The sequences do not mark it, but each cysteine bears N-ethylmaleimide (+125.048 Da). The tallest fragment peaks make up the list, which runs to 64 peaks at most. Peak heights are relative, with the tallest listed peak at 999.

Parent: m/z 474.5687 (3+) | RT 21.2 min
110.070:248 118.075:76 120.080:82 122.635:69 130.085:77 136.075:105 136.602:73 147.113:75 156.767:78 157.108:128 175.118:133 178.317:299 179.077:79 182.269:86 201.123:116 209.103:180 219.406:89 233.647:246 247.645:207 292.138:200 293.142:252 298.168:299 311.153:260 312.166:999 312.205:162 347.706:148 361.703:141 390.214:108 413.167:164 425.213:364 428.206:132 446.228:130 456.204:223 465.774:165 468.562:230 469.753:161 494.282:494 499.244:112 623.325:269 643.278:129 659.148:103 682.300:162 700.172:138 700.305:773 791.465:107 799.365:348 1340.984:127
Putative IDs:
1) RLSHEVGW[+31.9898]SYR (90%)
Modified residues: dioxidation on W8
Calculated mass: 1420.6848 Da
Backbone bonds with an ion: 6 of 10
Stretches of unproven order: R1-H4, S9-Y10
Interpreted peaks: H immonium = 110.070; Y immonium = 136.075; y1-H2O+ = 157.108; y1+ = 175.118; int(LS) = 201.123; b4++ = 247.645; b5++ = 312.166; b6++ = 361.703; b7++ = 390.214; y3+ = 425.213; precursor-H2O+++ = 468.562; b4+ = 494.282; b8++ = 499.244; b5+ = 623.325; y4+ = 643.278; y5-H2O+ = 682.300; y5+ = 700.305; y6+ = 799.365

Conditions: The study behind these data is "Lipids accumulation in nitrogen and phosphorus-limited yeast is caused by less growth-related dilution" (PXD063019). The study covers Yarrowia lipolytica and Rhodotorula toruloides. Sample conditions: strain: IFO0880; material: cells; method: label-free data-dependent acquisition, Orbitrap Fusion Lumos. The sample was digested using trypsin. Peptides were fragmented with HCD.